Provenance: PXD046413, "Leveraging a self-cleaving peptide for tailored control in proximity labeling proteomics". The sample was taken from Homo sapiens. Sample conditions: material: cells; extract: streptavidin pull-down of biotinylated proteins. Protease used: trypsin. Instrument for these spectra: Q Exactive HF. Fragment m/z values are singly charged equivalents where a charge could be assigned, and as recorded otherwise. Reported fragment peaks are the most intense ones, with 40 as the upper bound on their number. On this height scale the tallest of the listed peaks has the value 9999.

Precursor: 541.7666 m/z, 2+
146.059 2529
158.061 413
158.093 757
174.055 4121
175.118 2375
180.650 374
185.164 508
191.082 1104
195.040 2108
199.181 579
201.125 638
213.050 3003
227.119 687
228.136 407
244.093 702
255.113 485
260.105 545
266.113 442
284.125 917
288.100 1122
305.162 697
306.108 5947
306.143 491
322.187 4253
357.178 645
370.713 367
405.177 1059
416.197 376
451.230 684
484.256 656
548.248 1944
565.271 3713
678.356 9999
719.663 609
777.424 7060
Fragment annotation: 175.12 = y1, 322.19 = y2, 451.23 = y3, 565.27 = y4, 678.36 = y5, 777.42 = y6, 484.26 = y7^2, 306.11 = b2, 405.18 = b3, 158.09 = y1-NH3, 305.16 = y2-NH3, 548.25 = y4-NH3, 288.10 = b2-H2O, 228.14 = int. LN, 244.09 = int. NE, 357.18 = int. LNE
Candidate sequences:
* DW[Trp->Kynurenin]VLNEFR, probability 90%
Mass error: -0.6 ppm | Explained intensity: 67% | Backbone bonds with an ion: 7 of 7 | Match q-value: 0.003 | From protein: Probable ATP-dependent RNA helicase DDX17 (DDX17, Q92841) | Location: 458-465 | Species: Homo sapiens